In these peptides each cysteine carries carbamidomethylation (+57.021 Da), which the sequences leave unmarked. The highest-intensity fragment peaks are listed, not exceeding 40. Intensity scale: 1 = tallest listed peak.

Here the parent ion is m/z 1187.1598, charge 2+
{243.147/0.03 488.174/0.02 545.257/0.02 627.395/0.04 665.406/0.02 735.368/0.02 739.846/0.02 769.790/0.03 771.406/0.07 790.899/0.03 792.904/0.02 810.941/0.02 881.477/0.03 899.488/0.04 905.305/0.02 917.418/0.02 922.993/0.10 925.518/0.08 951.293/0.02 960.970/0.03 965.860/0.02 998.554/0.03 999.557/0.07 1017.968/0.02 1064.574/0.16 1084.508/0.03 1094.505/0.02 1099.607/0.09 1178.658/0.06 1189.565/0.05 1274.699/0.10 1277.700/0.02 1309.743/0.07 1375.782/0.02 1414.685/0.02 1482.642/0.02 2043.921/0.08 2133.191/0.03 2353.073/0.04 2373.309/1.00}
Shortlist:
1) NIIIATGSEVTPLPPVPVDNAAGK - 60%
2) anything else - 40%
What each peak is: 771.406 = y8 | 1064.574 = y11 | 1274.699 = y13 | 1375.782 = y14 | 899.488 = b9 | 998.554 = b10 | 1099.607 = b11 | 1309.743 = b13 | 665.406 = b7-H2O | 881.477 = b9-H2O | 1178.658 = precursor-NH3 2+ | 2373.309 = precursor

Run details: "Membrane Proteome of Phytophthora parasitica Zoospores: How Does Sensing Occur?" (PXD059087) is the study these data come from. The biological material was derived from Phytophthora nicotianae. Conditions of this sample: material: zoospore flagella membrane fraction; time: zoospore stage; medium: V8 liquid medium, then 2% water agar for 7 days, zoospores released in water; extract: membrane-enriched (Mem-PER), SDS-PAGE gel band in-gel tryptic digest. Proteolytic enzyme: trypsin. MS/MS acquired on timsTOF Pro.